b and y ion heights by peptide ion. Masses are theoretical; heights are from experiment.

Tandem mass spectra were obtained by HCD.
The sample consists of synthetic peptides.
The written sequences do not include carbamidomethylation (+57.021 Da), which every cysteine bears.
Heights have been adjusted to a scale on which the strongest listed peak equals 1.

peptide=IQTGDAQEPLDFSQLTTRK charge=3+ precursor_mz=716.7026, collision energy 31
147.113:0.11 (y1)
242.150:0.90 (b2)
303.214:0.07 (y2)
343.198:0.10 (b3)
404.262:0.05 (y3)
417.246:0.04 (y7(2+))
490.780:0.09 (y8(2+))
505.309:0.24 (y4)
586.283:0.06 (b6)
618.393:0.16 (y5)
653.362:0.67 (y11(2+))
717.883:0.50 (y12(2+))
746.452:0.11 (y6)
781.912:0.13 (y13(2+))
817.431:0.31 (y14(2+))
833.484:0.25 (y7)
843.384:0.05 (b8)
874.944:0.09 (y15(2+))
903.455:0.41 (y16(2+))
953.979:1.00 (y17(2+))
980.552:0.28 (y8)
1095.579:0.18 (y9)
1305.716:0.74 (y11)
1434.759:0.13 (y12)

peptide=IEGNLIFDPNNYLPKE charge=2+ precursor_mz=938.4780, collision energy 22
148.060:0.01 (y1)
243.134:0.08 (b2)
276.155:0.06 (y2)
300.155:0.03 (b3)
373.208:1.00 (y3)
414.198:0.21 (b4)
486.292:0.18 (y4)
527.282:0.33 (b5)
640.366:0.23 (b6)
649.356:0.03 (y5)
675.340:0.01 (y11(2+))
731.882:0.01 (y12(2+))
763.398:0.02 (y6)
787.435:0.06 (b7)
788.904:0.01 (y13(2+))
817.415:0.04 (y14(2+))
877.441:0.01 (y7)
881.936:0.01 (y15(2+))
902.462:0.15 (b8)
974.494:0.31 (y8)
1089.521:0.17 (y9)
1113.557:0.01 (b10)
1227.600:0.01 (b11)
1236.589:0.37 (y10)
1349.674:0.17 (y11)
1390.664:0.04 (b12)
1462.758:0.03 (y12)
1503.748:0.13 (b13)
1576.801:0.01 (y13)
1600.801:0.01 (b14)
1633.822:0.02 (y14)

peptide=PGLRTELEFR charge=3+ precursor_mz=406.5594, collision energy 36
155.081:0.06 (b2)
175.119:0.39 (y1)
212.637:0.02 (b4(2+))
322.187:0.82 (y2)
327.682:0.03 (b6(2+))
384.224:0.02 (b7(2+))
424.267:0.01 (b4)
451.230:0.14 (y3)
475.756:0.04 (y7(2+))
532.298:0.11 (y8(2+))
560.809:1.00 (y9(2+))
564.314:0.21 (y4)
654.357:0.08 (b6)
693.357:0.12 (y5)
767.441:0.01 (b7)
794.404:0.32 (y6)
896.484:0.01 (b8)